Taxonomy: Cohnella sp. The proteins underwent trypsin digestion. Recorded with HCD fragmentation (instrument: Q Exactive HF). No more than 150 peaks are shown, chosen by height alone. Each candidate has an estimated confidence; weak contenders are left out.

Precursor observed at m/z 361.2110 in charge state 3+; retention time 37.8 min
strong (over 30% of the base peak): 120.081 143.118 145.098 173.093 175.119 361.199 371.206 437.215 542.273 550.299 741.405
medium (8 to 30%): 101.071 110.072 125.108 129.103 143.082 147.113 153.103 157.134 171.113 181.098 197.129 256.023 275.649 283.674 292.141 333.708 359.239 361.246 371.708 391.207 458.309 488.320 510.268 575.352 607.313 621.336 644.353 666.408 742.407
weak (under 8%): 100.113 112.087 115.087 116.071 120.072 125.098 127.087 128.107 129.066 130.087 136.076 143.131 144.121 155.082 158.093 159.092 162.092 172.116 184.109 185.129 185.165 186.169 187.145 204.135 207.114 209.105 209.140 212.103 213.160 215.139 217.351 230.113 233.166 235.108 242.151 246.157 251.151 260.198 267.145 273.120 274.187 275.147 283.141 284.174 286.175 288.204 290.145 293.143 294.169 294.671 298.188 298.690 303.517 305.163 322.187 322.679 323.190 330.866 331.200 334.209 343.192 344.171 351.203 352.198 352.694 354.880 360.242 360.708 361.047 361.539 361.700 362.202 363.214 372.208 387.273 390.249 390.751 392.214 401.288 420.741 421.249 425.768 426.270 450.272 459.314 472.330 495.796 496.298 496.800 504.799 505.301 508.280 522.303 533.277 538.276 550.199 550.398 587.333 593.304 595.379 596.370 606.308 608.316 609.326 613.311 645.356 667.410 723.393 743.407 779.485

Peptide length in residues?
Number of residues: 11.

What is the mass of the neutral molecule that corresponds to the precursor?
Computed: 1080.611 Da. Method: (m/z − 1.00728) × 3.

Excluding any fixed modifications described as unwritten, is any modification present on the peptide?
No, nothing to report.

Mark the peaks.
{"110.072": "imm. H", "120.081": "imm. F", "129.103": "y1-H2O", "130.087": "y1-NH3", "143.118": "a2", "144.121": "a2 13C", "147.113": "y1", "153.103": "b2-H2O", "171.113": "b2", "172.116": "b2 13C", "204.135": "y2", "242.151": "b3", "292.141": "internal-PGH", "293.143": "internal-PGH 13C", "294.169": "y5²⁺", "294.671": "y5²⁺ 13C", "322.679": "y6²⁺", "351.203": "y3", "371.206": "y7²⁺", "371.708": "y7²⁺ 13C", "372.208": "y7²⁺ 13C2", "391.207": "internal-VPGH", "392.214": "internal-VPGH 13C", "420.741": "y8²⁺", "450.272": "y4", "538.276": "internal-PGHVF", "587.333": "y5", "644.353": "y6", "645.356": "y6 13C", "741.405": "y7", "742.407": "y7 13C", "743.407": "y7 13C2"}

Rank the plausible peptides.
VAAVPGHVFGK, 99%

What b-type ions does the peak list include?
b2 and b3.

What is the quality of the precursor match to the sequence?
Compared with the calculated m/z (361.2099), the error amounts to +2.9 ppm.